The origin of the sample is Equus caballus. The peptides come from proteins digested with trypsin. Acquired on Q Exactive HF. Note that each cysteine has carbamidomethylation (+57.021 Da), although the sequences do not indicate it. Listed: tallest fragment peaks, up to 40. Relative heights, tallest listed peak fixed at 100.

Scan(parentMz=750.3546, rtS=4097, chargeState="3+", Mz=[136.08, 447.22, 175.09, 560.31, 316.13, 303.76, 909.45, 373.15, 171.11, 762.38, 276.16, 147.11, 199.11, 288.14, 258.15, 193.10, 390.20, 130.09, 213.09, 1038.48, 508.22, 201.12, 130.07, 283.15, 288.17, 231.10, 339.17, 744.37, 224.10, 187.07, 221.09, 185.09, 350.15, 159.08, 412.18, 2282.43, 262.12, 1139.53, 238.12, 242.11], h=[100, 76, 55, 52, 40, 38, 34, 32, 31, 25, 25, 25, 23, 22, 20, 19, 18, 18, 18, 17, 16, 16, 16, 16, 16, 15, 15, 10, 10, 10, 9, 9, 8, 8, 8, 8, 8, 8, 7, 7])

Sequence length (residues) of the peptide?
Peptide length = 20 residues.

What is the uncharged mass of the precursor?
2248.042 Da, i.e. (m/z − 1.00728) × 3.

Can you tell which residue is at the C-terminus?
Lysine [K].

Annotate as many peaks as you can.
| m/z | ion |
|---|---|
| 136.08 | imm. Y |
| 447.22 | y4+ |
| 560.31 | y5+ |
| 316.13 | b3-H2O+ |
| 909.45 | y7+ |
| 373.15 | b4-H2O+ |
| 171.11 | LG internal |
| 762.38 | y6+ |
| 276.16 | y2+ |
| 147.11 | y1+ |
| 199.11 | PT internal |
| 258.15 | y2-H2O+ |
| 193.10 | GY-CO internal |
| 390.20 | y3+ |
| 130.09 | y1-NH3+ |
| 213.09 | TE-H2O internal |
| 1038.48 | y8+ |
| 201.12 | LS internal |
| 231.10 | TE internal |
| 744.37 | y6-H2O+ |
| 187.07 | b2+ |
| 221.09 | GY internal |
| 185.09 | SP internal |
| 350.15 | FW[+15.9949] internal |
| 159.08 | a2+ |
| 262.12 | GFG internal |
| 1139.53 | y9+ |

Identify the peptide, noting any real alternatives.
  EGFGYLSPTGTTEFW[+15.9949]LGNEK	0.90